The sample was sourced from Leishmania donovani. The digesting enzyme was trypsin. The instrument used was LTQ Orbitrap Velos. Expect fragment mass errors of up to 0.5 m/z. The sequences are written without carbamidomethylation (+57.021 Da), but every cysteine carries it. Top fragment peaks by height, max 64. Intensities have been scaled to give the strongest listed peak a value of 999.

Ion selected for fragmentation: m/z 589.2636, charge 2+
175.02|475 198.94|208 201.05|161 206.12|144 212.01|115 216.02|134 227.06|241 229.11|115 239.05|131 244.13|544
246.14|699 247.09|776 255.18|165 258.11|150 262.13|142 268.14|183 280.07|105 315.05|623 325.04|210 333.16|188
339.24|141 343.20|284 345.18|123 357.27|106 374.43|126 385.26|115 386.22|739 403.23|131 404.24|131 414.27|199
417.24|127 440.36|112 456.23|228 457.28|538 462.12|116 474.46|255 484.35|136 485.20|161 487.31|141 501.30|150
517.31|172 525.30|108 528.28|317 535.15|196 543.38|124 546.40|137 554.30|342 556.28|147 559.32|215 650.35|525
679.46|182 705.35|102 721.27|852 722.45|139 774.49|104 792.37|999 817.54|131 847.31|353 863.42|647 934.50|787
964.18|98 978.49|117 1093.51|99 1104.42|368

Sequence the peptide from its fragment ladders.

The precursor at m/z 589.2636, charge 2+, has a neutral mass of 1176.513 Da.

y ladder (C-terminus first), start = water + proton (19.018):
y2 262.13: +243.11 = a gap that may be D + K/Q, or E + N, or G + W, or R + S (this step gives no order)
y3 333.16: +71.03 = A
y4 404.24: +71.08 = A
y5 535.15: +130.91 = M
y6 650.35: +115.20 = D
y7 721.27: +70.92 = A
y8 792.37: +71.10 = A
y9 863.42: +71.05 = A
y10 934.50: +71.08 = A
MH+ - last y ion: 243.02 = a gap that may be D + K/Q, or E + N, or G + W, or R + S (this step gives no order)

b series, reading in from the N-terminus, initial value a proton (1.007):
b2 244.13: +243.12 = a gap that may be D + K/Q, or E + N, or G + W, or R + S (this step gives no order)
b3 315.05: +70.92 = A
b4 386.22: +71.17 = A
b5 457.28: +71.06 = A
b6 528.28: +71.00 = A

What the steps support is <gap 243.12>AAAADMAA<gap 243.11>; they leave the rest open.

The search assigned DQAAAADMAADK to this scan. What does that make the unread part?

243.12 Da is DQ, whose residues add up to 243.086.
243.11 Da is DK, whose residues add up to 243.122.
The peptide's calculated mass is 1176.508 Da.

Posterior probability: 0.99
Matched peaks: 227.06 (b2-NH3); 244.13 (b2); 262.13 (y2); 315.05 (b3); 333.16 (y3); 386.22 (b4); 404.24 (y4); 457.28 (b5); 517.31 (y5-H2O); 528.28 (b6); 535.15 (y5); 650.35 (y6); 721.27 (y7); 722.45 (y7 isotope); 792.37 (y8); 863.42 (y9); 934.50 (y10)